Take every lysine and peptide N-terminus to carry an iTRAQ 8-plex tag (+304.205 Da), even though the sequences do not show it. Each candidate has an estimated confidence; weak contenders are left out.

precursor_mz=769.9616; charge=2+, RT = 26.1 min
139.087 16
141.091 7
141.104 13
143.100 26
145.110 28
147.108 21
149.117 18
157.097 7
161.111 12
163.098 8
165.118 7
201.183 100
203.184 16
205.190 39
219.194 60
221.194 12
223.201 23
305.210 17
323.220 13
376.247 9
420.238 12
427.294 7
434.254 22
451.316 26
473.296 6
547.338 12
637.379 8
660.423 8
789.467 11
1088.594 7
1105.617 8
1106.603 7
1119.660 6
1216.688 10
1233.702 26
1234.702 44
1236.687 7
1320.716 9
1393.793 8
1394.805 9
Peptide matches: {"ELLELGEK": "90%"}
Elemental formula: C55[13C]14H119N15[15N]2O21
Explained intensity: 15%
Bonds covered: 6 of 7
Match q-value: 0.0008
From protein: Fumarylacetoacetate hydrolase domain containing 2A (A0A3Q1FR34)
Residues: 77-84
Neutral mass: 1537.909 Da
Order not shown by the fragments: G6-E7
Assignments:
m/z 305.210: intact tag
m/z 434.254: b1
m/z 451.316: y1
m/z 547.338: b2
m/z 637.379: y3
m/z 660.423: b3
m/z 789.467: b4

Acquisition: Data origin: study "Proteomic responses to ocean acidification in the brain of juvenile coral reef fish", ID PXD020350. In terms of species, the sample is from Acanthochromis polyacanthus. Sample conditions: material: whole brain; time: juvenile, 5 weeks old; extract: protein, tryptic peptides, SCX fractionated; mixed channels: control and elevated CO2 (short-term, long-term, inter-generational) for sensitive and tolerant parental phenotypes. Enzymatic digestion was performed using trypsin. The mass spectrometer was Q Exactive HF.